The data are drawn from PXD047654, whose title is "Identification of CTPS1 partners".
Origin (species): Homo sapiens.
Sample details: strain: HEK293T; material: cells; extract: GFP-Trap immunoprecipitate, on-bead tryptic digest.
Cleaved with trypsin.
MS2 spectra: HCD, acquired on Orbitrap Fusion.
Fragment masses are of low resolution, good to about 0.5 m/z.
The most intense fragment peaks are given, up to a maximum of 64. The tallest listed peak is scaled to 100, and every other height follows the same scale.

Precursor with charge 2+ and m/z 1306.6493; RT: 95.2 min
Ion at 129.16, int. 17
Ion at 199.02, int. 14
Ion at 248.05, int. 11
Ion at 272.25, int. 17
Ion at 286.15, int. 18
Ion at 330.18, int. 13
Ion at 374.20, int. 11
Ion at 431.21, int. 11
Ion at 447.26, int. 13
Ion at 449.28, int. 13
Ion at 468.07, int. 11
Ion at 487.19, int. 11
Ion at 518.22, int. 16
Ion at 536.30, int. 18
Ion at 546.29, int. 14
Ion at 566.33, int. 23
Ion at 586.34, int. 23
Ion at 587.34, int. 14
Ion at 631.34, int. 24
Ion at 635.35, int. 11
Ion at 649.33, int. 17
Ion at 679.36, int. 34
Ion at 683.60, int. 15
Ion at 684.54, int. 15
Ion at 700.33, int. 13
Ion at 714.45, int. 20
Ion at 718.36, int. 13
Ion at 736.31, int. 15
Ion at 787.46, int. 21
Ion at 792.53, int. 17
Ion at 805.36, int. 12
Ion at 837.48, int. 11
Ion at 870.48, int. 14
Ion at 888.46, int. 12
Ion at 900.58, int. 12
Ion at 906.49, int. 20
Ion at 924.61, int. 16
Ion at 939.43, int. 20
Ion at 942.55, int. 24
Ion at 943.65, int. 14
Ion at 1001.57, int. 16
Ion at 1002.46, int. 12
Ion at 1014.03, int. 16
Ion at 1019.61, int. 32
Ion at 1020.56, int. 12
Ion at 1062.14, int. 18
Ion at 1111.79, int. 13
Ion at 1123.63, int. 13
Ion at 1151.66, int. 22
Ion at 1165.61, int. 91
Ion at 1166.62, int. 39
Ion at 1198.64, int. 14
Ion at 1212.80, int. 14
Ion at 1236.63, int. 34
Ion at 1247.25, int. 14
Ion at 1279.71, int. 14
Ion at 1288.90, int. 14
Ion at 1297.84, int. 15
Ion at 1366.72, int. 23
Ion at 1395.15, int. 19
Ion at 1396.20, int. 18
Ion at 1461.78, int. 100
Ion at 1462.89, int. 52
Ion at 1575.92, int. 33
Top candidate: TPSYSISSTLNPQAPEFILGCTASK [almost certain, 99%]
Formula: C115H182N28O39S
Theoretical neutral mass: 2611.2840 Da
Mass error: +0.0 ppm
Explained intensity: 58%
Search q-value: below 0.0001
Protein's organism: Homo sapiens
Neutral mass: 2611.284 Da
Residues the ladder does not order: T1-P2, S8-L10, P12-Q13, P15-E16, G20-K25
Explained peaks: 129.16 y1-H2O, 199.02 b2, 286.15 b3, 431.21 b4-H2O, 449.28 b4, 518.22 b5-H2O, 536.30 b5, 566.33 y6, 631.34 b6-H2O, 649.33 b6, 679.36 y7, 718.36 b7-H2O, 736.31 b7, 792.53 y8, 805.36 b8-H2O, 906.49 b9-H2O, 939.43 y9, 1019.61 b10-H2O, 1020.56 b10-H2O isotope, 1123.63 a11, 1151.66 b11, 1165.61 y11, 1166.62 y11 isotope, 1236.63 y12, 1297.84 parent-H2O^2+, 1461.78 y14, 1462.89 y14 isotope, 1575.92 y15